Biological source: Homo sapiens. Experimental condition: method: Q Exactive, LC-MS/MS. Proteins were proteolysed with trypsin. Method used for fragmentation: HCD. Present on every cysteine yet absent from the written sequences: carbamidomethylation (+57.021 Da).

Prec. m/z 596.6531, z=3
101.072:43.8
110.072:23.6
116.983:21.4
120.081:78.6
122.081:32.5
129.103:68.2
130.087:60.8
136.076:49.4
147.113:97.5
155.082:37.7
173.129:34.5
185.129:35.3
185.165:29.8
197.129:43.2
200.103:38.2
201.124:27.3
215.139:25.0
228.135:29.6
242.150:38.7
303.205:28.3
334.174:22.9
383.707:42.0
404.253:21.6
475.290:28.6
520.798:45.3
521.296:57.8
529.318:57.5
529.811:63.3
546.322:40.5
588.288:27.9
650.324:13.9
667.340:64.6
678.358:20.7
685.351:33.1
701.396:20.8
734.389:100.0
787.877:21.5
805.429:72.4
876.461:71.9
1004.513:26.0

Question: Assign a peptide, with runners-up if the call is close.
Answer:
1. QALAEATVQAAGMAATGVK (confidence 0.99)

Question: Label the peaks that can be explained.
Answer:
* 734.389 = y8
* 147.113 = y1
* 805.429 = y9
* 876.461 = y10
* 129.103 = y1-H2O
* 667.340 = b7-H2O
* 130.087 = y1-NH3
* 101.072 = a1
* 546.322 = y6
* 200.103 = b2
* 185.129 = AL internal
* 173.129 = TV-CO internal
* 685.351 = b7
* 228.135 = VQ internal
* 475.290 = y5
* 303.205 = y3
* 201.124 = TV internal
* 1004.513 = y11
* 404.253 = y4

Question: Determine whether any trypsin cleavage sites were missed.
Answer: It has none.

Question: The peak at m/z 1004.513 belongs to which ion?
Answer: m/z 1004.513 is assigned as y11, that is, the last 11 residues (QAAGMAATGVK), charge 1+.